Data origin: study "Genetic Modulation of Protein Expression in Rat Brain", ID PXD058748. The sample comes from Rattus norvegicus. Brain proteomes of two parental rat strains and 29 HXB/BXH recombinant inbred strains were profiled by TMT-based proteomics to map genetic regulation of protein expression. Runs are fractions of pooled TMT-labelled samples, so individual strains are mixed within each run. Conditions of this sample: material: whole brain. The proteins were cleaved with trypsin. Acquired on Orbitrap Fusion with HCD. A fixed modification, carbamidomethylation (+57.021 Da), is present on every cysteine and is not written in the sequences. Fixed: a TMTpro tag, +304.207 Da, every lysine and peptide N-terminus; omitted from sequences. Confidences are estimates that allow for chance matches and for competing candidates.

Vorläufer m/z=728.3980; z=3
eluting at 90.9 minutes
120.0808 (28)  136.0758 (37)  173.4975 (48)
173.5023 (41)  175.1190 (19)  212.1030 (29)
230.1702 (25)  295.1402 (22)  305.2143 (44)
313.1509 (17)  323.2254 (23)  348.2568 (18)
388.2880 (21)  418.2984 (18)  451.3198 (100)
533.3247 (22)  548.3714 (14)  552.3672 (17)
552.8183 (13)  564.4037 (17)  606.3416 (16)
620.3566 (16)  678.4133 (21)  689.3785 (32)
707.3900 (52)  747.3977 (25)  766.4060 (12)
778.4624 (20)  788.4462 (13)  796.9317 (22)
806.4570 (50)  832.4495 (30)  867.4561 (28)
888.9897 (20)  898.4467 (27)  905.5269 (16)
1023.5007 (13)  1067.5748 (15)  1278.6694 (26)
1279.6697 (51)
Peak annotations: y1 +R 175.1190 | y6 766.4060 | y7 +T 867.4561 | y9 +TV 1067.5748 | y11 +PN 1278.6694 | y12++ +V 689.3785 | b1 +L 418.2984 | b2 +D 533.3247 | b3 +S 620.3566 | b4 +S 707.3900 | b5 +V 806.4570 | b6 +V 905.5269 | b5-H2O 788.4462 | a5 778.4624 | internal PNT-H2O 295.1402 | internal PNT 313.1509 | imm. F 120.0808 | cleaved tag 305.2143
Ranked matches: {"LDSSVVPNTVTEFTITR": "99%"}
Modifications: only the fixed ones; Molecular formula: C90[13C]7H160N22[15N]2O32; Calculated monoisotopic mass: 2182.1806 Da; Mass error: -3.9 ppm; Intensity explained: 42%; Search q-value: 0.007; Order not fixed by the main ion series: P7-N8, T9-V10, E12-T16